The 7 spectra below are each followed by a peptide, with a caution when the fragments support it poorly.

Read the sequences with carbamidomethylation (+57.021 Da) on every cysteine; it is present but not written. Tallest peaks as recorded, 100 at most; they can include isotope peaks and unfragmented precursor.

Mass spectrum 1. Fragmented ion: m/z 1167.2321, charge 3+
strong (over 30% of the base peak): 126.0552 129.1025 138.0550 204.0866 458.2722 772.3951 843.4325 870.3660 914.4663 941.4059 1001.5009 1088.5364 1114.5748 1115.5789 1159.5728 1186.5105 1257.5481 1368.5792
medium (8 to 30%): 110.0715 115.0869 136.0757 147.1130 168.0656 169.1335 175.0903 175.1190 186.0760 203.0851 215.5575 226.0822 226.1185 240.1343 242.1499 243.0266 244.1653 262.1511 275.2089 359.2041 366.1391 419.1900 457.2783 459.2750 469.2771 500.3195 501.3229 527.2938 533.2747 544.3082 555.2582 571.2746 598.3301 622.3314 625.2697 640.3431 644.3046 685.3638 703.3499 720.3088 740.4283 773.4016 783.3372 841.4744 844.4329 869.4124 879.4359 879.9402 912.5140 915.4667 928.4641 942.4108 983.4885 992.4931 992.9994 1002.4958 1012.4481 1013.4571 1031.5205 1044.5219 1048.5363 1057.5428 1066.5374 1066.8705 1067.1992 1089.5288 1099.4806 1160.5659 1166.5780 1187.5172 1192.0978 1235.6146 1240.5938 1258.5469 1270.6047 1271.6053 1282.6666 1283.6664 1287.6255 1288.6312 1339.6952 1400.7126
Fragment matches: none made
Candidate: no reliable match

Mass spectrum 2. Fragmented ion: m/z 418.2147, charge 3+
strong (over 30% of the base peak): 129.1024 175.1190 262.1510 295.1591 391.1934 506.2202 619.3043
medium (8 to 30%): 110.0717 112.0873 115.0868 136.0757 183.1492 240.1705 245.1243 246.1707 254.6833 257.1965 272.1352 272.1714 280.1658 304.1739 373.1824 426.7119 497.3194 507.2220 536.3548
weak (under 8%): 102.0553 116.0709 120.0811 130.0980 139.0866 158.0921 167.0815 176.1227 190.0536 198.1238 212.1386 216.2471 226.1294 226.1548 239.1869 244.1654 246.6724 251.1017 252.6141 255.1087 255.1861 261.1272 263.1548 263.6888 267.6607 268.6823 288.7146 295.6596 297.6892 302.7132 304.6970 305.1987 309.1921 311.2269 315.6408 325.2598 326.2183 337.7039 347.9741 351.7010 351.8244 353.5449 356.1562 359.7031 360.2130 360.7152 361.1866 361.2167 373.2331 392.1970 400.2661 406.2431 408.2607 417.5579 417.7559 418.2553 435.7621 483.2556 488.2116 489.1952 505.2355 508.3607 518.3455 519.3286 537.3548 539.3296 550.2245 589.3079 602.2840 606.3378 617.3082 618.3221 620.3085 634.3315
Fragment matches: none made
Candidate: unassigned

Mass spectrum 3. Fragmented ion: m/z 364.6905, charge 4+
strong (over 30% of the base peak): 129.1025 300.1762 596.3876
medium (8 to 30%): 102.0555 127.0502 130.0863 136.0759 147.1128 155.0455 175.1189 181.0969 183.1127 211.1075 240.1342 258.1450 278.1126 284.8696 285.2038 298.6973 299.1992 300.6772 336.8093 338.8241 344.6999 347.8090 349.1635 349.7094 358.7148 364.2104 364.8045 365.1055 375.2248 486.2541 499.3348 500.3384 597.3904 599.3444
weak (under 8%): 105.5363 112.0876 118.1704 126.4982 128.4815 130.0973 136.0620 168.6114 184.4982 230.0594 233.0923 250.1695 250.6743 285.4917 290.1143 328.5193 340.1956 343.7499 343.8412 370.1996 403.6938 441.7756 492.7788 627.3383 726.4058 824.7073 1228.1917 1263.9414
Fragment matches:
m/z 147.11: y1
m/z 375.22: y3
m/z 285.20: b2
m/z 129.10: y1-18
m/z 130.09: y1-17
m/z 258.15: y2-18
m/z 486.25: y4-18
m/z 627.34: b5-98
m/z 726.41: b6-98
m/z 403.69: b6-18(2+)
m/z 340.20: prec-98(4+)
m/z 102.06: immonium E
m/z 112.09: immonium R-17
Candidate: RKS(+79.97)CLVKEVEK, probability 0.99

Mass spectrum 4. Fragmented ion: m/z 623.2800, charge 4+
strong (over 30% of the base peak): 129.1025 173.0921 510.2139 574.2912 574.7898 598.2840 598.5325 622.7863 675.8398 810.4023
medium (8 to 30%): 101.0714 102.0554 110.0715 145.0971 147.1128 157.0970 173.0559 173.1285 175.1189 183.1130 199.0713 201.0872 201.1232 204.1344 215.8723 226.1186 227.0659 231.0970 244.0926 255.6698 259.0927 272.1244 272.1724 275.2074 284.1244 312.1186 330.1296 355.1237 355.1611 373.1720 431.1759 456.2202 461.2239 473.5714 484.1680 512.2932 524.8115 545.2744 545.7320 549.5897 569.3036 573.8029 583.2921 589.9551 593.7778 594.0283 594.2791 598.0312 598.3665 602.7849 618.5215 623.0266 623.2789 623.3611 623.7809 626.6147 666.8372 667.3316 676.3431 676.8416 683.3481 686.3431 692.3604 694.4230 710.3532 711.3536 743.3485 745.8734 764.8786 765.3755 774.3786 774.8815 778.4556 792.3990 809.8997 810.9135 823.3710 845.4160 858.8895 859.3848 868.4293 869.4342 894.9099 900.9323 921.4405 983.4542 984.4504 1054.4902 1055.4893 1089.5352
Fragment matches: none made
Candidate: unidentified

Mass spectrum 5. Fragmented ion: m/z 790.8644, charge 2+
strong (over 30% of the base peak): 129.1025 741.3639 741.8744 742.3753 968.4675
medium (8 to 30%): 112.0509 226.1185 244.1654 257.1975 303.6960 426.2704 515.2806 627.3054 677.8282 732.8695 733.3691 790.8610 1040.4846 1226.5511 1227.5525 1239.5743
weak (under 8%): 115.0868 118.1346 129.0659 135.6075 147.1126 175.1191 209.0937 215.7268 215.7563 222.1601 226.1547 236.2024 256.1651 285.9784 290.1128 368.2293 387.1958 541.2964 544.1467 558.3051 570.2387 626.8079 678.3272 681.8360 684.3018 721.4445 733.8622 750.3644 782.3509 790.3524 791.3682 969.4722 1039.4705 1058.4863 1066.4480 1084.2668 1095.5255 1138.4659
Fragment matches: none made
Candidate: none found

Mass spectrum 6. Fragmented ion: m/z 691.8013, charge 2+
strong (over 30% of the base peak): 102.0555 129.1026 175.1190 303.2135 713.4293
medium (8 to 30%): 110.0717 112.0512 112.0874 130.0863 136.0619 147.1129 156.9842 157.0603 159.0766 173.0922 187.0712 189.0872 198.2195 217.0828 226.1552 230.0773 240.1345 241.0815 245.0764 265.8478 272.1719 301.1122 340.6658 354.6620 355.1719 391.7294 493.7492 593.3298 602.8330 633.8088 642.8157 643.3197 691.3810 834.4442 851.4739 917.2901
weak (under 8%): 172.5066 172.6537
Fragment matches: none made
Candidate: no confident match

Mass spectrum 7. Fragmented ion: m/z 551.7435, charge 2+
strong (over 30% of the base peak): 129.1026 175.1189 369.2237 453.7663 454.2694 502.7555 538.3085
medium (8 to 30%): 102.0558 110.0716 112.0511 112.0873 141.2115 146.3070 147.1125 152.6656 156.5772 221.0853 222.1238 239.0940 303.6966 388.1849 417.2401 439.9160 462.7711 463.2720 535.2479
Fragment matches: none made
Candidate: unidentified

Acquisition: The biological source of the sample is Homo sapiens. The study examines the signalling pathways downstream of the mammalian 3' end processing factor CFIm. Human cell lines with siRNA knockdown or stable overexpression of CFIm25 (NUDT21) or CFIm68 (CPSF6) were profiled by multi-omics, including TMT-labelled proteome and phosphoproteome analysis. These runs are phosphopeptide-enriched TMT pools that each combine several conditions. Instrument used: Q Exactive HF.